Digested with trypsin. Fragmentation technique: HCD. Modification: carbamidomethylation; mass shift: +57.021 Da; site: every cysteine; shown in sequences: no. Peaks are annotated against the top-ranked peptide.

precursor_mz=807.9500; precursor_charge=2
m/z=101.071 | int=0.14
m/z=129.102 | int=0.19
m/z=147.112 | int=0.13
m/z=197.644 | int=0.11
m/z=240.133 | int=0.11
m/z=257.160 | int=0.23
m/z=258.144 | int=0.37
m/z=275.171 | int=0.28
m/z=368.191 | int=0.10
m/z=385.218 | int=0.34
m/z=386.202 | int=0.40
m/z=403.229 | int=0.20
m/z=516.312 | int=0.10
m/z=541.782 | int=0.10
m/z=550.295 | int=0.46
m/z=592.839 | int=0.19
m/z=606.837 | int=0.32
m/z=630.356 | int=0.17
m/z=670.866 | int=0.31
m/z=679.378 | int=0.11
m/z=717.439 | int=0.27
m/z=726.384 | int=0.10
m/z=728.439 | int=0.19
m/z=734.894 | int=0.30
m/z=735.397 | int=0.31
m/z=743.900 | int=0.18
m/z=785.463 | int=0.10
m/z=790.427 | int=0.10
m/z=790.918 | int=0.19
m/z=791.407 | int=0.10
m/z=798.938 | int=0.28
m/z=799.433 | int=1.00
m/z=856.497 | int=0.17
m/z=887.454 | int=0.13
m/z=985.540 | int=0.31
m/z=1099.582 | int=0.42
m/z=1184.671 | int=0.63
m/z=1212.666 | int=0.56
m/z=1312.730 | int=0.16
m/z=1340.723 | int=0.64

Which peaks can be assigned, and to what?
| m/z | ion |
|---|---|
| 799.433 | precursor-NH3 2+ |
| 1340.723 | b13 |
| 1184.671 | a12 |
| 1212.666 | b12 |
| 550.295 | b11 2+ |
| 1099.582 | b11 |
| 386.202 | y3-NH3 |
| 258.144 | y2-NH3 |
| 385.218 | y3-H2O |
| 606.837 | b12 2+ |
| 735.397 | b14 2+ isotope |
| 985.540 | b10 |
| 670.866 | b13 2+ |
| 734.894 | b14 2+ |
| 798.938 | precursor-H2O 2+ |
| 275.171 | y2 |
| 257.160 | y2-H2O |
| 403.229 | y3 |
| 728.439 | b7 |
| 129.102 | y1-H2O |
| 743.900 | y14 2+ |
| 630.356 | y5 |
| 856.497 | b9 |
| 1312.730 | a13 |
| 101.071 | immonium Q |
| 147.112 | y1 |
| 887.454 | y8 |
| 516.312 | y4 |
| 541.782 | b11-NH3 2+ |
| 726.384 | b14-NH3 2+ |
| 785.463 | b8 |

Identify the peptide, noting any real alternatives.
KRTVTAAGAENIQQK
Match probability: 99%

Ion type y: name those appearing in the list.
y1, y2, y3, y4, y5, y8 and y14.

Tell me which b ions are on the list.
b7, b8, b9, b10, b11, b12, b13 and b14.

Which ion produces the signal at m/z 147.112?
What appears at m/z 147.112 is y1, namely the last residue (K), charge 1+.